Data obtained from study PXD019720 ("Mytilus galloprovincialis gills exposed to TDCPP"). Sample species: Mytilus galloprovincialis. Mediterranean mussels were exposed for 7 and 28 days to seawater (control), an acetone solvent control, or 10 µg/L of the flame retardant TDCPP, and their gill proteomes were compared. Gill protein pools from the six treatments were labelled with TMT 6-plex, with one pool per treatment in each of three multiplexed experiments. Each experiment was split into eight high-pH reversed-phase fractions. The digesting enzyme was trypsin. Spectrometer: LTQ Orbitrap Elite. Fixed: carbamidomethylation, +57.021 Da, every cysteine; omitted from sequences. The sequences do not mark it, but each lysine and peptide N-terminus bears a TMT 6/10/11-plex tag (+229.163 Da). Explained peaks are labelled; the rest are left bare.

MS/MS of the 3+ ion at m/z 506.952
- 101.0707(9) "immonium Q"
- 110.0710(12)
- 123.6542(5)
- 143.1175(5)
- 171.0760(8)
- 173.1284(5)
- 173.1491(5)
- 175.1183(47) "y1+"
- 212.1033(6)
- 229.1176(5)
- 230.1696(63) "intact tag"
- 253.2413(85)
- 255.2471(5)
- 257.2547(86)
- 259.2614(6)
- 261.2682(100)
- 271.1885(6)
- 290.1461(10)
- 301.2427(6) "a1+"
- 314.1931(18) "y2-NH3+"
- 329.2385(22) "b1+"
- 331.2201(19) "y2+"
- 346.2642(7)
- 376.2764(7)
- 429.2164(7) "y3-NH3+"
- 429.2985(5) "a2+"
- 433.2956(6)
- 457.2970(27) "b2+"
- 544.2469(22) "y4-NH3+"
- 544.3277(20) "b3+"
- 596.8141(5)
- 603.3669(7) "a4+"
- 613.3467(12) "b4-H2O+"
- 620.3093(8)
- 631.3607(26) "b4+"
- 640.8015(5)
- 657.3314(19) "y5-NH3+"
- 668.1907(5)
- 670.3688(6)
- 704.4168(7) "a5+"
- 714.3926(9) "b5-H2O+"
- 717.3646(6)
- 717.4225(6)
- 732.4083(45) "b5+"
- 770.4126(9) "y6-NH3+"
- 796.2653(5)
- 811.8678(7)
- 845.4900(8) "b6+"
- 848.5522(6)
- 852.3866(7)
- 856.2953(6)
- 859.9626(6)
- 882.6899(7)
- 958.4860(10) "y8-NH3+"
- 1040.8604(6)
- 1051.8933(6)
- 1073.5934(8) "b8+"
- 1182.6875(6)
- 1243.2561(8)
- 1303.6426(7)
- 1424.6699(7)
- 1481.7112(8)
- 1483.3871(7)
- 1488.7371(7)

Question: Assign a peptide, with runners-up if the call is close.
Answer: VQSSTLLDDRR (0.99)